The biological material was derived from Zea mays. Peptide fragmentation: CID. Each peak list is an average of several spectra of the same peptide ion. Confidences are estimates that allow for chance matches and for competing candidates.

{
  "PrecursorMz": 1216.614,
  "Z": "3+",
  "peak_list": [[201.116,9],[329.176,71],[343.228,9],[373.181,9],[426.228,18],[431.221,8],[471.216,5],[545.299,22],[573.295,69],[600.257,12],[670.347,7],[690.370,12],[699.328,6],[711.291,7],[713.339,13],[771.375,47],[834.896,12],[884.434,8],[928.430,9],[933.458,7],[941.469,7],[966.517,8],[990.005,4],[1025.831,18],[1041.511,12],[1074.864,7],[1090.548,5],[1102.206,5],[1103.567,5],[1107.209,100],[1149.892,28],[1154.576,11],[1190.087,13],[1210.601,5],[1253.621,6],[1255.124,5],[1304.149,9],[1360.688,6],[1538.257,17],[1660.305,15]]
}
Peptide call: SLQPFPEEITQAEAQLVVYQDSAHYLSPYPVK
Probability: 90%
Other possibilities: nothing close
Modified residues: none
Elemental formula: C168H251N39O52
Calculated monoisotopic mass: 3646.8195 Da
Order not fixed by the main ion series: S1-L2, Q11-Q15, V17-A23, Y25-L26, S27-Y29, P30-K32
Labelled peaks: 1107.21: y29^3, 329.18: b3, 573.30: b5, 1149.89: y30^3, 545.30: a5, 426.23: b4, 1538.26: y27^2, 1660.31: y29^2, 713.34: internal PFPEEI, 1041.51: b9, 690.37: y6, 600.26: internal PFPEE, 373.18: internal QPF, 201.12: b2, 1304.15: y23^2, 343.23: y3, 928.43: b8, 966.52: y8, 670.35: b6, 933.46: y16^2, 1360.69: y24^2, 1253.62: y22^2, 1210.60: precursor-18^3, 471.22: internal PFPE, 1103.57: y9, 990.01: y17^2